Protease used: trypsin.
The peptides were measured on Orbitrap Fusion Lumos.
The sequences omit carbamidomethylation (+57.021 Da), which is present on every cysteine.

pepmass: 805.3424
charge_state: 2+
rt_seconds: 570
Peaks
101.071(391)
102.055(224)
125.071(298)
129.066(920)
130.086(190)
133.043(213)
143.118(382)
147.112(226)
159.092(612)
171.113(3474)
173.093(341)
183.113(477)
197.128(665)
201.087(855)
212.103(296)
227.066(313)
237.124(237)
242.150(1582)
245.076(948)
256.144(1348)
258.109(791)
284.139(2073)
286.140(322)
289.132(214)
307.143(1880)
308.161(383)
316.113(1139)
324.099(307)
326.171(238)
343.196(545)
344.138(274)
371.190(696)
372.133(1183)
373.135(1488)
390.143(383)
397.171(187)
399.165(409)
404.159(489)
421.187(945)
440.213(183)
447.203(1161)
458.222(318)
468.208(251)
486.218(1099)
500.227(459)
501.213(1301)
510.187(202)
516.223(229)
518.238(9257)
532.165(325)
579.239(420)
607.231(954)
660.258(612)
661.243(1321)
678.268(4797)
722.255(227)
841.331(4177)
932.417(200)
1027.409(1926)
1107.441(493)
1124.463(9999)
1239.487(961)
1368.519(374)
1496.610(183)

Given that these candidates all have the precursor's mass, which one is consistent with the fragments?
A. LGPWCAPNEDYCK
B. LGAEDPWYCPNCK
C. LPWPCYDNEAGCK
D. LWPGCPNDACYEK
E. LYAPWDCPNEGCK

B. How many b and y ions does each candidate match? 4 for A, 15 for B, 4 for C, 3 for D and 3 for E.

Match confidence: 99%
Peak annotations: 147.112 = y1 | 307.143 = y2 | 421.187 = y3 | 518.238 = y4 | 678.268 = y5 | 841.331 = y6 | 1027.409 = y7 | 1124.463 = y8 | 1239.487 = y9 | 1368.519 = y10 | 171.113 = b2 | 242.150 = b3 | 371.190 = b4 | 486.218 = b5 | 932.417 = b8 | 130.086 = y1-NH3 | 289.132 = y2-H2O | 404.159 = y3-NH3 | 500.227 = y4-H2O | 501.213 = y4-NH3 | 661.243 = y5-NH3 | 1107.441 = y8-NH3 | 468.208 = b5-H2O | 143.118 = a2 | 343.196 = a4 | 458.222 = a5 | 101.071 = int(GA-CO) | 129.066 = int(GA) | 173.093 = int(AE-CO) | 201.087 = int(AE) | 212.103 = int(PN) | 227.066 = int(ED-H2O) | 245.076 = int(ED) | 256.144 = int(PW-CO) | 258.109 = int(GAE) | 284.139 = int(PW) | 316.113 = int(AED) | 324.099 = int(YC) | 372.133 = int(CPN) | 373.135 = int(GAED) | 399.165 = int(DPW) | 447.203 = int(PWY) | 532.165 = int(CPNC) | 607.231 = int(PWYC) | 102.055 = imm(E) | 133.043 = imm(C(cam)) | 159.092 = imm(W)